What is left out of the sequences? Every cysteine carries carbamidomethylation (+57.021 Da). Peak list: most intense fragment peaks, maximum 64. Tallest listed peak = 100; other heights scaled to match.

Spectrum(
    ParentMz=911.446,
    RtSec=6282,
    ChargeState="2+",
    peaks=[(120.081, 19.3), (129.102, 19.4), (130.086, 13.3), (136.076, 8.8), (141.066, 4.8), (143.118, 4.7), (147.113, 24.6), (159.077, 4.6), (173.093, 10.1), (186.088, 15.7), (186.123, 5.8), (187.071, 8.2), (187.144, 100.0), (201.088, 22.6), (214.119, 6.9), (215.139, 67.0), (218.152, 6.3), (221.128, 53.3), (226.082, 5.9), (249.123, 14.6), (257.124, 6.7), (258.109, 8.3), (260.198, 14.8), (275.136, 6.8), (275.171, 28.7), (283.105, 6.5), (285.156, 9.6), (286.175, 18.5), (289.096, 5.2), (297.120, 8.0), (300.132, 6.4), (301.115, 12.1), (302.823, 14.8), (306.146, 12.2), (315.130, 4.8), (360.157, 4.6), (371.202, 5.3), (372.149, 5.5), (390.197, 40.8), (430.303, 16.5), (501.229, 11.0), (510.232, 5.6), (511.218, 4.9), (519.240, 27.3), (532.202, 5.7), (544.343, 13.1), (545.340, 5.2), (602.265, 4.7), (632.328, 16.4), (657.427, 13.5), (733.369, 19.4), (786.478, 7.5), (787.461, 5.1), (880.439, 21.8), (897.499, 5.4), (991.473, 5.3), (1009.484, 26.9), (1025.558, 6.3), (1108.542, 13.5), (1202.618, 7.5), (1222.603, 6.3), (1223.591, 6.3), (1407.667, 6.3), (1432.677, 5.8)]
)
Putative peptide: TFGENACQQELNGLLK
How sure: 99%
Calculated monoisotopic mass: 1820.8727 Da
Backbone bonds with an ion: 9 of 15
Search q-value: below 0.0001
Observed mass: 1820.877 Da
Residues the ladder does not order: T1-F2, E4-A6, C7-Q9, G13-L14
Fragment annotation: 120.081 is F immonium, 129.102 is y1-H2O+, 130.086 is y1-NH3+, 147.113 is y1+, 221.128 is a2+, 249.123 is b2+, 260.198 is y2+, 283.105 is internal GEN-H2O, 285.156 is internal LNG, 297.120 is internal ENA-H2O, 301.115 is internal GEN, 306.146 is b3+, 315.130 is internal ENA, 372.149 is internal GENA, 430.303 is y4+, 532.202 is b5-NH3+, 544.343 is y5+, 602.265 is b6-H2O+, 657.427 is y6+, 786.478 is y7+, 897.499 is y8-NH3+, 1025.558 is y9-NH3+, 1202.618 is y10+

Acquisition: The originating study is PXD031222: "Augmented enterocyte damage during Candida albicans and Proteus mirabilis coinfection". Organisms in this study: Candida albicans and Proteus mirabilis HI4320. Sample conditions: strain: HI4320; medium: KBM cell culture medium; treatment: none (unconditioned medium); time: 5 h. Digestion was done with trypsin. Acquisition instrument: Q Exactive HF.